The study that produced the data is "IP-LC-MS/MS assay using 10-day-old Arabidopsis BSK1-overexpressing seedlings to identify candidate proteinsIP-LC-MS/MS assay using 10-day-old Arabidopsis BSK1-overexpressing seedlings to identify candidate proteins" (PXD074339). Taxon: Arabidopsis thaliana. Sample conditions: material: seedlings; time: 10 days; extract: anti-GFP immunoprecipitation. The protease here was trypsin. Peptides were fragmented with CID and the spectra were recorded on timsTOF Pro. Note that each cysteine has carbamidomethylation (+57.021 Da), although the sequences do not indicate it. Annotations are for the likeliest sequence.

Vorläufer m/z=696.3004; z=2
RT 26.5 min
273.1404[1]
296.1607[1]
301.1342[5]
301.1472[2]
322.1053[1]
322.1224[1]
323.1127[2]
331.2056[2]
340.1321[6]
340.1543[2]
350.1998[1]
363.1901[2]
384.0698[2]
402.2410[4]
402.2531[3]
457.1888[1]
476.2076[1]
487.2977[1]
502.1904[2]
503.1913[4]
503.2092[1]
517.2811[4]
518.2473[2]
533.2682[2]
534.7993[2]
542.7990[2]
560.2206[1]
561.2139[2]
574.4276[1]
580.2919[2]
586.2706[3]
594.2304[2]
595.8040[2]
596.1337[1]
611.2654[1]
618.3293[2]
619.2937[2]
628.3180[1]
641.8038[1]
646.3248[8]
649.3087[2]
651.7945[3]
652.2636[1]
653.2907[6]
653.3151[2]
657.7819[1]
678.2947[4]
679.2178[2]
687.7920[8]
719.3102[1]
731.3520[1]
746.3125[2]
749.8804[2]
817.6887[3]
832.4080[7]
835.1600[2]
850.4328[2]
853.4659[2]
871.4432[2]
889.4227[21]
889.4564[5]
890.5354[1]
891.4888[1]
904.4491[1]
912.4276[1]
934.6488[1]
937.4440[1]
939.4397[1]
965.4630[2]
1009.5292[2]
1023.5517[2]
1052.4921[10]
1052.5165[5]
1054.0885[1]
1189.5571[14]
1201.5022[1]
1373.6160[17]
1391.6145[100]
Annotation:
322.1224: b3-H2O
340.1321: b3
402.2531: y3
503.1913: b4
517.2811: y4
560.2206: b5
586.2706: y9-H2O²⁺
628.3180: y5-H2O
646.3248: y5
687.7920: p-NH3²⁺
746.3125: b6
832.4080: y6
889.4227: y7
1052.4921: y8
1189.5571: y9
1391.6145: p
Ranking:
* SDHYGWEDNIR | 99%
Molecular formula: C60H82N18O21 | Theoretical neutral mass: 1390.5902 Da | Matched intensity: 59% | Bond coverage: 7 of 10 | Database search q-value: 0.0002